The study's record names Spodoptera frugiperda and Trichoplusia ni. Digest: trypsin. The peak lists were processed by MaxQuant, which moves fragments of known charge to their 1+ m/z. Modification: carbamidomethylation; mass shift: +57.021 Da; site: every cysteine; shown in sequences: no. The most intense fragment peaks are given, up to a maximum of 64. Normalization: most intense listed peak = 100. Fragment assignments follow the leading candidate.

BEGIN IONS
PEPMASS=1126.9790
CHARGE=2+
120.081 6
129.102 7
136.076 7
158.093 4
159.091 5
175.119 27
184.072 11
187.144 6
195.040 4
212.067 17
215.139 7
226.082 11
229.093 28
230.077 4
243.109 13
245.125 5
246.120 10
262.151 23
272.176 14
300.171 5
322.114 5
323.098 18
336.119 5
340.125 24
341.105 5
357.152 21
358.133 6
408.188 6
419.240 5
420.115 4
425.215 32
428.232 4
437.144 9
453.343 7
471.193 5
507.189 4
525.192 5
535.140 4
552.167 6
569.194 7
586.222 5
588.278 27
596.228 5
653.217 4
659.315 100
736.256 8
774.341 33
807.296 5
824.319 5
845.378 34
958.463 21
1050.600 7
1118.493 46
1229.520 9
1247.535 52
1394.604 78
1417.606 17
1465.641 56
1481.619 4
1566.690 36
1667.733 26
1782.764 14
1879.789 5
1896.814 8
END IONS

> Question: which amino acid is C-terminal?
Arginine, written R.

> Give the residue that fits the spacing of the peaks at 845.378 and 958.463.
The two peaks differ by 113.085; this matches leucine or isoleucine (L/I), residue mass 113.084.

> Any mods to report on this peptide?
No modification to report.

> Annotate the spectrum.
175.119 (y(1) +R); 262.151 (y(2) +S); 425.215 (y(3) +Y); 588.278 (y(4) +Y); 659.315 (y(5) +A); 774.341 (y(6) +D); 845.378 (y(7) +A); 958.463 (y(8) +L); 1118.493 (y(9) +C); 1247.535 (y(10) +E); 1394.604 (y(11) +F); 1465.641 (y(12) +A); 1566.690 (y(13) +T); 1667.733 (y(14) +T); 1782.764 (y(15) +D); 1896.814 (y(16) +N); 229.093 (b(2) +NN); 357.152 (b(3) +Q); 471.193 (b(4) +N); 586.222 (b(5) +D); 158.093 (y(1)-NH3); 245.125 (y(2)-NH3); 408.188 (y(3)-NH3); 1229.520 (y(10)-H2O); 1879.789 (y(16)-NH3); 212.067 (b(2)-NH3); 340.125 (b(3)-NH3); 569.194 (b(5)-NH3); 230.077 (int ND); 243.109 (int NQ); 120.081 (Imm-F); 136.076 (Imm-Y)

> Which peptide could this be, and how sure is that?
NNQNDTTAFECLADAYYSR (almost certain)